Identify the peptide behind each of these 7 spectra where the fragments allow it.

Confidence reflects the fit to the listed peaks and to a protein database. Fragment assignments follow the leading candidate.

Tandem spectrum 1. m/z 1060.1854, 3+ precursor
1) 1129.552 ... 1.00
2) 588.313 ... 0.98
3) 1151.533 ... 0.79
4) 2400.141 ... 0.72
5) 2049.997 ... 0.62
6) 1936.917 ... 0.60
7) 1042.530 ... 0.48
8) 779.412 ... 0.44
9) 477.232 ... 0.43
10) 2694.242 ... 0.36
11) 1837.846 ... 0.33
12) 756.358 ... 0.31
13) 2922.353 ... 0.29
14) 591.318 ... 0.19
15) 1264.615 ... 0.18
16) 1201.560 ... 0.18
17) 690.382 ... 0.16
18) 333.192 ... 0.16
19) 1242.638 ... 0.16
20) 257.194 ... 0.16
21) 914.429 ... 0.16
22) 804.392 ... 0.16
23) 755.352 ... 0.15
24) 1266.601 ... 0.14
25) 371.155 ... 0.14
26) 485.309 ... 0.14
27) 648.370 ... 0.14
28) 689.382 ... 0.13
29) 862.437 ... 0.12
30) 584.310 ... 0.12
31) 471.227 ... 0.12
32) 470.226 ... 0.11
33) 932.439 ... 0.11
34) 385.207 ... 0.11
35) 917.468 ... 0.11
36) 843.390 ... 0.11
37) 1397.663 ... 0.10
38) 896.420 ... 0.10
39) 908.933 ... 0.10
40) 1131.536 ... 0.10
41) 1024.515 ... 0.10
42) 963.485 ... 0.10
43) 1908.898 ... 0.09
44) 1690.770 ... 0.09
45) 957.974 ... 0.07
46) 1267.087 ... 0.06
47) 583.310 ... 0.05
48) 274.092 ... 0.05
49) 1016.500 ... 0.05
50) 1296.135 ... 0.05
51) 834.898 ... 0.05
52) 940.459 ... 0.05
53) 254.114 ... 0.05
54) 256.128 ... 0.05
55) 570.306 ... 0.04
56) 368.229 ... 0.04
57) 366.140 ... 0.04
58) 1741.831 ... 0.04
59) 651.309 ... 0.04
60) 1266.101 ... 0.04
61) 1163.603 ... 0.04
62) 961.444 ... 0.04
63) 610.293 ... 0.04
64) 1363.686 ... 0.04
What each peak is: 333.192 -> y2 +WK; 588.313 -> y5 +PGT; 804.392 -> y7 +SE; 917.468 -> y8 +I; 1151.533 -> y10 +PD[+21.9819]; 1264.615 -> y11 +I; 1363.686 -> y12 +V; 2400.141 -> y21; 1266.101 -> y22++ +M; 2694.242 -> y23 +Y; 2922.353 -> y25 +EV; 257.194 -> b2 +KK; 485.309 -> b4 +EV; 648.370 -> b5 +Y; 779.412 -> b6 +M; 963.485 -> b8 +PS; 1163.603 -> b10 +SI; 834.898 -> b14++; 957.974 -> b16++ +FV; 1131.536 -> b19++ +IPD[+21.9819]; 1296.135 -> b22++ +ISE; 570.306 -> y5-H2O; 368.229 -> b3-H2O; 256.128 -> internal PGT; 371.155 -> internal SEPG; 385.207 -> internal PSSI
Suggested sequence: KKEVYMPSSIFQDDFVIPDISEPGTWK plus a sodium ion in place of a proton (+21.982 Da), site not determined - 0.90

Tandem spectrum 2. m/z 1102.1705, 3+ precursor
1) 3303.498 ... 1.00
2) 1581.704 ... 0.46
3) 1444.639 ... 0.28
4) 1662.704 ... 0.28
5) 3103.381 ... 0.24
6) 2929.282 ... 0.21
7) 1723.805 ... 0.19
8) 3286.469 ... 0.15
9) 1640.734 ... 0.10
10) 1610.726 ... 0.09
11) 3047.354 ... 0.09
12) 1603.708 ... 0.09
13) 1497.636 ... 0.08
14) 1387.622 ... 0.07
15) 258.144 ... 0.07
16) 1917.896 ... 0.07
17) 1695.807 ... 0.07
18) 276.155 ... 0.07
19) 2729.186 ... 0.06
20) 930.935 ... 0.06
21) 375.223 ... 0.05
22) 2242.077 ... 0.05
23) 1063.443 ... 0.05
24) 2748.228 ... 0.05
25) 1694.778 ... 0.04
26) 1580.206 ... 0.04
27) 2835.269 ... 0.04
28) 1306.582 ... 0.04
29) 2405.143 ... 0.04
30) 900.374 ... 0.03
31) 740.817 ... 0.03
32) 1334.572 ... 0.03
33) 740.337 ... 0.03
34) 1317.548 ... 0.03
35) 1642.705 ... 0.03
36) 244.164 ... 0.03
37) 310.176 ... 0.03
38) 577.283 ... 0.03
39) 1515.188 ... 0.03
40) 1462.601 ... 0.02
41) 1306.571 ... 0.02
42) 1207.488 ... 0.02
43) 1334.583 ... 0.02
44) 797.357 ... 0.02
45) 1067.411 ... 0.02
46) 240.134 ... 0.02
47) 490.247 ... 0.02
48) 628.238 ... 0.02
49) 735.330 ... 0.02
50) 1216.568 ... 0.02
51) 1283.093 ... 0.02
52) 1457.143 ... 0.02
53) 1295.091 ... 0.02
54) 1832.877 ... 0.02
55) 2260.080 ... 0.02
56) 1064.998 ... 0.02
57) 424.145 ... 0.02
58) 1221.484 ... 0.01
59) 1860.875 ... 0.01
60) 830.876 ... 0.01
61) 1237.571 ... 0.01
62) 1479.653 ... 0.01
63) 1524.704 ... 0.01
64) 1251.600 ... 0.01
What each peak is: none made
Suggested sequence: no peptide assigned

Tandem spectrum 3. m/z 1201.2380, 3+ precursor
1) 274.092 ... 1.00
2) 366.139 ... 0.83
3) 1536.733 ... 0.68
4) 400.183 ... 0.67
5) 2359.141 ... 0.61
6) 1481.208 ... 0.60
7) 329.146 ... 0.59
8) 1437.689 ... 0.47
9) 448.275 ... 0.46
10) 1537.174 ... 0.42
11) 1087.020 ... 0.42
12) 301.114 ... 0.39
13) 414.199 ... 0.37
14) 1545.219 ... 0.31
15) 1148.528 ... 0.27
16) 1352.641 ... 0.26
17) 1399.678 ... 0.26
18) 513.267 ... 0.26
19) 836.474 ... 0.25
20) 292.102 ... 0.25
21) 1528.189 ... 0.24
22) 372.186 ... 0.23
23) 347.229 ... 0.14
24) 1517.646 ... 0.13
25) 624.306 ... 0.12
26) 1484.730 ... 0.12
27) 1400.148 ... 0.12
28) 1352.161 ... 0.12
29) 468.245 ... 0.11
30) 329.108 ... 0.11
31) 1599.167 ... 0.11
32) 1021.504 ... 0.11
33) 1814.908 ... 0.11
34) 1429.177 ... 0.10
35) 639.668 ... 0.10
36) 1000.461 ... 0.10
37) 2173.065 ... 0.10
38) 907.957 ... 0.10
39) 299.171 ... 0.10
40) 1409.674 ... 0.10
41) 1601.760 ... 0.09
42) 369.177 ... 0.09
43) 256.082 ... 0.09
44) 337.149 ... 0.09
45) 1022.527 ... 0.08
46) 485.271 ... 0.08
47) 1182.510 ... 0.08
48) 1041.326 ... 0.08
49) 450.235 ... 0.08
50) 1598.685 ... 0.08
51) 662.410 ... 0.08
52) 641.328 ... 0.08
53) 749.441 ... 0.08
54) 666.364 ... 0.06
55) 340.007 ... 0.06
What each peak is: 347.229 -> y3 +LSK; 448.275 -> y4 +T; 662.410 -> y6 +TL; 749.441 -> y7 +S; 836.474 -> y8 +S; 1484.730 -> y14; 1814.908 -> y17 +DSK; 907.957 -> y17++; 2173.065 -> y20 +TEQ; 1087.020 -> y20++; 2359.141 -> y22 +SV; 1352.161 -> y25++ +SQE; 1437.689 -> y27++ +GN; 1481.208 -> y28++ +S; 1545.219 -> y29++ +Q; 1601.760 -> y30++ +L; 329.146 -> b3 +VDN; 400.183 -> b4 +A; 513.267 -> b5 +L; 641.328 -> b6 +Q; 1400.148 -> y26-H2O++; 1429.177 -> y27-NH3++; 1536.733 -> y29-NH3++; 624.306 -> b6-NH3; 372.186 -> a4; 485.271 -> a5; 299.171 -> internal NAL; 301.114 -> internal DNA; 414.199 -> internal DNAL
Suggested sequence: VDNALQSGNSQESVTEQDSKD[-18.0106]STYSLSSTLTLSK - 0.15; alternatively VDNALQSGNSQESVTEQDSKDST[-18.0106]YSLSSTLTLSK - 0.10; alternatively none of these - 0.75

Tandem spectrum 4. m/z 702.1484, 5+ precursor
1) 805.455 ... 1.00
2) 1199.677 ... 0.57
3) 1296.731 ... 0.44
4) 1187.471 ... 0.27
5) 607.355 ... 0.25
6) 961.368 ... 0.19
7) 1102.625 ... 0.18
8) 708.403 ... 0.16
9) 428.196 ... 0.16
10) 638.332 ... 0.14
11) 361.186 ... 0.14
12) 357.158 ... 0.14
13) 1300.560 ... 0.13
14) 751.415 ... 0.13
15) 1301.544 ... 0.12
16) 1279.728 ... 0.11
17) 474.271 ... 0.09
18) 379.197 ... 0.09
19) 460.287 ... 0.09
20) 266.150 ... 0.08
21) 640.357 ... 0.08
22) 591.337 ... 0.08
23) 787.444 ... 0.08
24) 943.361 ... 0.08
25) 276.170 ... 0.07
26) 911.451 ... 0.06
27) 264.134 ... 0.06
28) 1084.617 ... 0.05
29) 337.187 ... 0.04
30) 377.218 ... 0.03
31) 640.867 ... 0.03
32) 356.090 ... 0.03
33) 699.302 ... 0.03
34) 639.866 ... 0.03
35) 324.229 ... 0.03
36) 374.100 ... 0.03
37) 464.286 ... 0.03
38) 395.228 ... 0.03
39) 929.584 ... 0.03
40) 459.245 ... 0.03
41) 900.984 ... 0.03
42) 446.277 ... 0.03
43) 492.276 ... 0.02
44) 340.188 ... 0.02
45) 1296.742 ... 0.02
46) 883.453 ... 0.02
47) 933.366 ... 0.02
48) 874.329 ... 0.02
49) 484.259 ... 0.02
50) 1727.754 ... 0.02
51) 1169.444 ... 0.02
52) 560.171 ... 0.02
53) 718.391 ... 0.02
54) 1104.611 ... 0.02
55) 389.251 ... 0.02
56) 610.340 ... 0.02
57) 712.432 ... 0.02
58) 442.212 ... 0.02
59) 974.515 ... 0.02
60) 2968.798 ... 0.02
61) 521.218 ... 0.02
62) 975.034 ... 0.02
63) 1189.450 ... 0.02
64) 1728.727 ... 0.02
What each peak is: 389.251 -> y3 +TLR; 460.287 -> y4 +A; 607.355 -> y5 +F; 708.403 -> y6 +T; 805.455 -> y7 +P; 1102.625 -> y10 +PSI; 1199.677 -> y11 +P; 1296.731 -> y12 +P; 374.100 -> b3 +C[+39.9949]TE; 560.171 -> b5 +EG; 874.329 -> b7 +KW; 961.368 -> b8 +S; 1187.471 -> b10 +PE; 1300.560 -> b11 +L; 699.302 -> b12++ +P; 1727.754 -> b15 +VC[+57.0215]A; 787.444 -> y7-H2O; 1084.617 -> y10-H2O; 591.337 -> y11-H2O++; 639.866 -> y12-H2O++; 640.357 -> y12-NH3++; 356.090 -> b3-H2O; 943.361 -> b8-H2O; 1169.444 -> b10-H2O; 324.229 -> internal PII; 340.188 -> internal PEL; 357.158 -> internal PVC[+57.0215]; 379.197 -> internal PPPS; 395.228 -> internal PPSI; 428.196 -> internal PVC[+57.0215]A; 442.212 -> internal C[+57.0215]API; 484.259 -> internal PIIC[+57.0215]; 638.332 -> internal PVC[+57.0215]API
Suggested sequence: C[+39.9949]TEEGKWSPELPVC[+57.0215]APIIC[+57.0215]PPPSIPTFATLR - 0.70; alternatively none of these - 0.30

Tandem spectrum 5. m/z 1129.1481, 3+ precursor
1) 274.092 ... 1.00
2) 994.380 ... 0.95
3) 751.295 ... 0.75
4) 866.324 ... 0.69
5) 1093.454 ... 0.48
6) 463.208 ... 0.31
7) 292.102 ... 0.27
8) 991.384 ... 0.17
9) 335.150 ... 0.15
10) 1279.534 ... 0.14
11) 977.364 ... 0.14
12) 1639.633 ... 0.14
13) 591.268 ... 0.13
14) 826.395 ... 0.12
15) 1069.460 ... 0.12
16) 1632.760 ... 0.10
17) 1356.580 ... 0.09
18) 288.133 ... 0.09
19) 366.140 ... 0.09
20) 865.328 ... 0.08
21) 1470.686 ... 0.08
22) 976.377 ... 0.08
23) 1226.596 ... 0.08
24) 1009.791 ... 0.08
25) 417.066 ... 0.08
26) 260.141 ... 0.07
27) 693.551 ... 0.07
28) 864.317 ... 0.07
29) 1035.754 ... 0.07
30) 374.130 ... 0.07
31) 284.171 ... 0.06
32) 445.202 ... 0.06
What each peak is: 335.150 -> y2 +C[+57.0215]R; 463.208 -> y3 +Q; 591.268 -> y4 +Q; 751.295 -> y5 +C[+57.0215]; 866.324 -> y6 +N[+0.9840]; 994.380 -> y7 +Q; 1093.454 -> y8 +V; 1279.534 -> y9 +W; 1639.633 -> y13; 826.395 -> b7; 1069.460 -> b9 +QN[+0.9840]; 1356.580 -> b12 +GET; 1632.760 -> b14 +LY; 977.364 -> y7-NH3; 260.141 -> internal TW-CO; 288.133 -> internal TW; 374.130 -> internal NSGD
Suggested sequence: LSSQC[+57.0215]LHQN[+0.9840]GETLYNSGDTWVQN[+0.9840]C[+57.0215]QQC[+57.0215]R - 0.85; alternatively none of these - 0.15
Protein match: Protein kinase C-binding protein NELL2 (NELL2, Q99435)
Residues: 696-723

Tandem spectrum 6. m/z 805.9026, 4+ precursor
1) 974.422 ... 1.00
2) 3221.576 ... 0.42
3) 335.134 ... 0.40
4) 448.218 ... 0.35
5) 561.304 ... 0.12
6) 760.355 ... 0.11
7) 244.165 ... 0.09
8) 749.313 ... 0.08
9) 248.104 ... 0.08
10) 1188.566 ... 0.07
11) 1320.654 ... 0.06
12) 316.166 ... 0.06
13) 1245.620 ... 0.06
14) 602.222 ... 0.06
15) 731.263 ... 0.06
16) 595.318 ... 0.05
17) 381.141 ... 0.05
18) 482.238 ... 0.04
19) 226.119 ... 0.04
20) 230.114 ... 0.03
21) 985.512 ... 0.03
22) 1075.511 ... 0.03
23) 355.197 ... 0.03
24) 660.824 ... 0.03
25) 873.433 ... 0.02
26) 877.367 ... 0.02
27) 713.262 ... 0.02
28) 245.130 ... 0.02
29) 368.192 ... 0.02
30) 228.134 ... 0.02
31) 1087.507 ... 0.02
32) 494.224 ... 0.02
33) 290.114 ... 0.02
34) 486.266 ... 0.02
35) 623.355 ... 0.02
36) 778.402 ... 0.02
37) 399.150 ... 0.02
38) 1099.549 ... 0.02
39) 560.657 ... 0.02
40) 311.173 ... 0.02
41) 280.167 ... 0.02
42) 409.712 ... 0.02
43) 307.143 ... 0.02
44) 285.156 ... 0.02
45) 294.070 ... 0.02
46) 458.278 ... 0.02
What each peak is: 244.165 -> y2 +PK; 749.313 -> y6; 877.367 -> y7 +Q; 974.422 -> y8 +P; 1087.507 -> y9 +L; 335.134 -> b2 +[+57.0215]-YN; 448.218 -> b3 +I; 561.304 -> b4 +L; 1320.654 -> b10; 660.824 -> b10++; 355.197 -> y3-H2O; 307.143 -> a2; 226.119 -> internal PQ; 228.134 -> internal NI; 230.114 -> internal QT; 245.130 -> internal FP; 285.156 -> internal GVQ; 316.166 -> internal PFA; 602.222 -> internal PQTC[+57.0215]D; 731.263 -> internal PQTC[+57.0215]DE; 760.355 -> internal PEKEEF
Suggested sequence: [+57.0215]-YNILPEKEEFPFALGVQTLPQTC[+57.0215]DEPK - 0.40; alternatively none of these - 0.60

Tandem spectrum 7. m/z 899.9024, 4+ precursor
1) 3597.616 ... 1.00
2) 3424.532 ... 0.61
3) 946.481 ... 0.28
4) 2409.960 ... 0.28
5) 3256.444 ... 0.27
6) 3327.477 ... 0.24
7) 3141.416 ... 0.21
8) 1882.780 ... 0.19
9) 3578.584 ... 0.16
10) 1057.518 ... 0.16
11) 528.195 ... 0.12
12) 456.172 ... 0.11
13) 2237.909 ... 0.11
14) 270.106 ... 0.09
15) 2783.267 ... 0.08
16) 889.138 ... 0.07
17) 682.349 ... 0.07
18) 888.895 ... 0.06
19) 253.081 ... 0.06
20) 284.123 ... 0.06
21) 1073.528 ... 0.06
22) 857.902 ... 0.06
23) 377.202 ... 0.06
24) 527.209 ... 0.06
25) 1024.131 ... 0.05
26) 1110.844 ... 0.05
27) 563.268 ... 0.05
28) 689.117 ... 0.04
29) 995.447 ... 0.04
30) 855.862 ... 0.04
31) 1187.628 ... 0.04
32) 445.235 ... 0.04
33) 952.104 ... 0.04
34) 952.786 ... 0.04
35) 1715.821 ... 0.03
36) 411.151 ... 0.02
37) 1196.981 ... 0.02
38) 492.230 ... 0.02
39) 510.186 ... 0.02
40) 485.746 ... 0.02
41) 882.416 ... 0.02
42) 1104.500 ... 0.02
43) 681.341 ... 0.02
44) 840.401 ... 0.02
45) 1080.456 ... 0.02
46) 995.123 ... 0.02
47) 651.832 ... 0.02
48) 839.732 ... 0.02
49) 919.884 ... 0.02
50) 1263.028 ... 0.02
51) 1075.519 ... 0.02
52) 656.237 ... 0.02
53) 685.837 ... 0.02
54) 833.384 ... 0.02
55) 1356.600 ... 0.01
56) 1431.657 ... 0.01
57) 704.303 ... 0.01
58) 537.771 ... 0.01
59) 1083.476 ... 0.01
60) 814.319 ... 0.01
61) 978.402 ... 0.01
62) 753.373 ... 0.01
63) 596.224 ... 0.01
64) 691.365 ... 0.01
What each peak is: 377.202 -> y3 +TEK; 492.230 -> y4 +D; 563.268 -> y5 +A; 691.365 -> y6 +K; 445.235 -> y8++ +PT; 946.481 -> y9 +G; 537.771 -> y10++ +Q; 1187.628 -> y11 +I; 651.832 -> y12++ +D; 857.902 -> y16++; 839.732 -> y25+++; 2783.267 -> y27 +HE; 952.104 -> y28+++ +A; 995.123 -> y29+++ +E; 1024.131 -> y30+++ +S; 3141.416 -> y31 +A; 3256.444 -> y32 +D; 3327.477 -> y33 +A; 3424.532 -> y34 +P; 270.106 -> b2 +[+57.0215]-DP; 456.172 -> b4 +AD; 527.209 -> b5 +A; 814.319 -> b8 +SEA; 1882.780 -> b19; 2409.960 -> b24; 1057.518 -> y10-NH3; 596.224 -> b6-H2O; 1196.981 -> b24-NH3++; 284.123 -> internal PAD; 528.195 -> internal PGEED
Suggested sequence: [+57.0215]-DPADASEAHESSSRGEAGAPGEEDIQGPTKADTEK - 0.70; alternatively D[+57.0215]PADASEAHESSSRGEAGAPGEEDIQGPTKADTEK - 0.15; alternatively none of these - 0.15
Protein match: Secretogranin-1 (CHGB, P05060)
Residues: 88-122

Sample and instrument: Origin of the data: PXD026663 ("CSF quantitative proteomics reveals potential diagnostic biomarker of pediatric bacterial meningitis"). Origin (species): Homo sapiens. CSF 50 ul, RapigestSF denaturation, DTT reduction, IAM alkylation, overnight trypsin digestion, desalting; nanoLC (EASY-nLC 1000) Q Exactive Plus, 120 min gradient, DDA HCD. Enzyme used for proteolysis: trypsin. Note that fragments of known charge are reported as if singly charged.